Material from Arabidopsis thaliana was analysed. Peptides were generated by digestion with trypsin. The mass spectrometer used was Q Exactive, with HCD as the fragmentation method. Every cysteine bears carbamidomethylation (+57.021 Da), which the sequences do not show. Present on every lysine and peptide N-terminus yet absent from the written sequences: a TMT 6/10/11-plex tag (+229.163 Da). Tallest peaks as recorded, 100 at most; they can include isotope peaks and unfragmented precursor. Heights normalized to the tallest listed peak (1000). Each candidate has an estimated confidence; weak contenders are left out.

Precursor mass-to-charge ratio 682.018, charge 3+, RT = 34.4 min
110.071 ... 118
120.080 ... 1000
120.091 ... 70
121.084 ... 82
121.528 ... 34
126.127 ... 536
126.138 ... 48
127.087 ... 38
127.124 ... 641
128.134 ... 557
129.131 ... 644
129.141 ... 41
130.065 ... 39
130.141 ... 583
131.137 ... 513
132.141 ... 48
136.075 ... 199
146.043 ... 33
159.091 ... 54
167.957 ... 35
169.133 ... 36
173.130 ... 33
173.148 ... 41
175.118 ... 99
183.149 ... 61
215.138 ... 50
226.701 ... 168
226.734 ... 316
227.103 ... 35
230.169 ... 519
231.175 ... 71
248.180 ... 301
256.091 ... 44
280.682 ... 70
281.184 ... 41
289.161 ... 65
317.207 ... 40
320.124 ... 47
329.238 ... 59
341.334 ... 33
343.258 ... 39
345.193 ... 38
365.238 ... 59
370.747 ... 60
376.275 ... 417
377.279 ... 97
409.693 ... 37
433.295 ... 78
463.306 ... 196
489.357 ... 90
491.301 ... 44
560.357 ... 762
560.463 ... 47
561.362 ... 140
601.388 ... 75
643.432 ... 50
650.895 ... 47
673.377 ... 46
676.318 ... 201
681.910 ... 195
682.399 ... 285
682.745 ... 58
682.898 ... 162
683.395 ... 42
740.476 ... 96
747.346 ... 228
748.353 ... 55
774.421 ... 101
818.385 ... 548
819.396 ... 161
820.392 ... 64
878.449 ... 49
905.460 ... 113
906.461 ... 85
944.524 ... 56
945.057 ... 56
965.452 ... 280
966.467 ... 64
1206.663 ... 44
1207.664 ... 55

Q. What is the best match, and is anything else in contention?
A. MAEDAAFFGDTVPSK
Conf.: very strong, 99%

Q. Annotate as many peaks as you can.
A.
- 120.080: imm. F
- 560.357: y3+
- 129.131: reporter ion
- 127.124: reporter ion
- 130.141: reporter ion
- 128.134: reporter ion
- 818.385: b6+
- 126.127: reporter ion
- 230.169: tag ion
- 131.137: reporter ion
- 376.275: y1+
- 965.452: b7+
- 747.346: b5+
- 676.318: b4+
- 463.306: y2+
- 819.396: b6+ isotope
- 561.362: y3+ isotope
- 377.279: y1+ isotope
- 121.084: imm. F isotope
- 231.175: tag ion isotope
- 280.682: y3++
- 820.392: b6+ 2nd isotope
- 966.467: b7+ isotope
- 748.353: b5+ isotope
- 132.141: reporter ion isotope
- 320.124: int(FGD)
- 129.141: reporter ion
- 281.184: y3++ isotope